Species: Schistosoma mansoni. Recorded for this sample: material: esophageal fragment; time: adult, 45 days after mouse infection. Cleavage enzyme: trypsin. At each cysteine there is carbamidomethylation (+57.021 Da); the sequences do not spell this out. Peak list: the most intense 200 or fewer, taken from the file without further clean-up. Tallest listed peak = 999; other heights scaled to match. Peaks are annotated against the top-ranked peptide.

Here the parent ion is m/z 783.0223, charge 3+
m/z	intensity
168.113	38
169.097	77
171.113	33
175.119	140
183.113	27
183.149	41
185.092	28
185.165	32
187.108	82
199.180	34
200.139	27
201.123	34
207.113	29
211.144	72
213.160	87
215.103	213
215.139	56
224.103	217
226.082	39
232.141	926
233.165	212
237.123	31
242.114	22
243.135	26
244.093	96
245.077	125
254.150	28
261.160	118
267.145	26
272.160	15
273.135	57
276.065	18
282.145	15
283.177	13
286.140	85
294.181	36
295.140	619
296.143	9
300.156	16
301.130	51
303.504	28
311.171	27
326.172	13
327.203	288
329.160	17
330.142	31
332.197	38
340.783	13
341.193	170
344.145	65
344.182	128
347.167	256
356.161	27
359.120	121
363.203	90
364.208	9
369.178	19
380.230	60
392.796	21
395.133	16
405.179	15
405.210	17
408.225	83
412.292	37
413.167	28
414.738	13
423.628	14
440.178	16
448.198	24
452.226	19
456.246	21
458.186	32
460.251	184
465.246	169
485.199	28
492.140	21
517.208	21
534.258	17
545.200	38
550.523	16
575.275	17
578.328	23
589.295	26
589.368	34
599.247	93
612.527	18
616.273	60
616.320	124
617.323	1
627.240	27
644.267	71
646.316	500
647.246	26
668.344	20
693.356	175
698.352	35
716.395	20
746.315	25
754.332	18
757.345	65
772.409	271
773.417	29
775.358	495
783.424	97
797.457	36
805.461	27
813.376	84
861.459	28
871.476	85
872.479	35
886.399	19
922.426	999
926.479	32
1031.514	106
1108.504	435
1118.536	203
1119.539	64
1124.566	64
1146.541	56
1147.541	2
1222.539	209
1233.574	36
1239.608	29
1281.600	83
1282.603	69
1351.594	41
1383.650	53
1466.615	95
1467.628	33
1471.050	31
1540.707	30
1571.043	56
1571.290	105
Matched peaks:
mz,ion
294.181,y2
698.352,y5
813.376,y6
1146.541,y9
1233.574,y10
261.160,b2
332.197,b3
405.210,y3-H2O
534.258,y4-NH3
233.165,a2
1147.541,y9 13C
Candidate: IFAYCDTDKSGYIDFQEFK
Estimated confidence: 90%
Next best: n/a
Modifications: only the fixed ones | Bond coverage: 7 of 18 | Protein match: EF-hand domain-containing protein (A0A5K4FCW1) | Species: Schistosoma mansoni